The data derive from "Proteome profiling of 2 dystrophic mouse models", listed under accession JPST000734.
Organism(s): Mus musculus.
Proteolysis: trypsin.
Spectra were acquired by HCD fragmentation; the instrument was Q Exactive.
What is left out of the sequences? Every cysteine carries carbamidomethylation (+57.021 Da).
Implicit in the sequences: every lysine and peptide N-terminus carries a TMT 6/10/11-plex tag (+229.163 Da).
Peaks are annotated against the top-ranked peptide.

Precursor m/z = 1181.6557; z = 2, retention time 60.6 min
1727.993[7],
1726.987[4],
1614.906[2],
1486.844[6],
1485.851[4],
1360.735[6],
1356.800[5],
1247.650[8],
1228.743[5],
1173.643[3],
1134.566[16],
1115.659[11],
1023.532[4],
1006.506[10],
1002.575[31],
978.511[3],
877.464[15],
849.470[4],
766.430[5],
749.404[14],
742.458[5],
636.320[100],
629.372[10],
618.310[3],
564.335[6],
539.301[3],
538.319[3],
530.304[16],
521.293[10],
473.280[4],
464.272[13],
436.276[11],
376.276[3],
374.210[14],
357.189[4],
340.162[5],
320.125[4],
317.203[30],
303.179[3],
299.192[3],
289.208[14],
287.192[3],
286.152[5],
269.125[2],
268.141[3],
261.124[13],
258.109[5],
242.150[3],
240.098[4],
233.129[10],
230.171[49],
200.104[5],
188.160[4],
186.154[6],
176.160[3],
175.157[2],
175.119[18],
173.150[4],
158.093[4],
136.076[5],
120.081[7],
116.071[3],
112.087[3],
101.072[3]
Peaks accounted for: 175.119 = y1 +R, 303.179 = y2 +Q, 473.280 = y4 +VA, 530.304 = y5 +G, 629.372 = y6 +V, 742.458 = y7 +L, 1002.575 = y9 +PY, 1115.659 = y10 +L, 1228.743 = y11 +I, 1356.800 = y12 +Q, 1485.851 = y13 +E, 1726.987 = y15 +LQ, 317.203 = b1 +S, 464.272 = b2 +F, 521.293 = b3 +G, 636.320 = b4 +D, 749.404 = b5 +L, 877.464 = b6 +Q, 1006.506 = b7 +E, 1134.566 = b8 +Q, 1247.650 = b9 +I, 1360.735 = b10 +L, 158.093 = y1-NH3, 286.152 = y2-NH3, 357.189 = y3-NH3, 618.310 = b4-H2O, 289.208 = a1, 436.276 = a2, 849.470 = a6, 978.511 = a7, 200.104 = internal AQ, 233.129 = internal PY-CO, 240.098 = internal QE-H2O, 242.150 = internal LQ, 258.109 = internal QE, 261.124 = internal PY, 320.125 = internal FGD, 374.210 = internal LPY, 101.072 = immonium Q, 112.087 = immonium R-NH3, 120.081 = immonium F, 136.076 = immonium Y, 230.171 = cleaved tag, 1486.844 = y13 isotope, 1727.993 = y15 isotope
Top candidate: SFGDLQEQILPYLVGVAQR 99%
Formula: C105[13C]4H173N26[15N]O31 | Calculated mass: 2361.2895 Da | Share of listed intensity explained: 88% | Bonds covered: 16 of 18 | Taxon: Mus musculus